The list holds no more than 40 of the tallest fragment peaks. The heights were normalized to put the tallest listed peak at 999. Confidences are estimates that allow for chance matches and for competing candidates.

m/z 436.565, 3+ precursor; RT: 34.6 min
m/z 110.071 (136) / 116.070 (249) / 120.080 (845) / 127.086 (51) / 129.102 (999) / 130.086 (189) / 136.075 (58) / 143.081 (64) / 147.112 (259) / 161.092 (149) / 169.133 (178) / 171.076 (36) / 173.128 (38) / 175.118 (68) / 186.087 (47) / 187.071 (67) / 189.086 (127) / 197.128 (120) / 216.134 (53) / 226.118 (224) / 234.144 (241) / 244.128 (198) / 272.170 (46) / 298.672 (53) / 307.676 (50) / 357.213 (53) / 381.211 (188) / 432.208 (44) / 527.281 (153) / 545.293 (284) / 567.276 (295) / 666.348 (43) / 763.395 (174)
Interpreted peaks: 147.112 -> y1 +K; 234.144 -> y2 +S; 381.211 -> y3 +F; 567.276 -> y5 +GE; 666.348 -> y6 +V; 763.395 -> y7 +P; 189.086 -> b2 +ST; 432.208 -> b4 +DK; 545.293 -> b5 +I; 129.102 -> y1-18; 130.086 -> y1-17; 216.134 -> y2-18; 171.076 -> b2-18; 527.281 -> b5-18; 161.092 -> a2; 169.133 -> internal PV-28; 187.071 -> internal GE; 197.128 -> internal PV; 244.128 -> internal DK; 357.213 -> internal DKI; 120.080 -> imm(F)
Assignment: STDKIPVGEFSK
How sure: near certain, 99%
Chemical formula: C58H94N14O20; Calculated monoisotopic mass: 1306.6769 Da

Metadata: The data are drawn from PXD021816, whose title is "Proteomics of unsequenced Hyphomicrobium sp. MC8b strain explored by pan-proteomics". organism=Hyphomicrobium sp. MC8b. Experimental condition: strain: MC8b; material: cells; medium: mineral minimal medium; time: exponential phase; genome: PRJEB40967. Protease used: trypsin. Mass spectrometer: Q Exactive HF.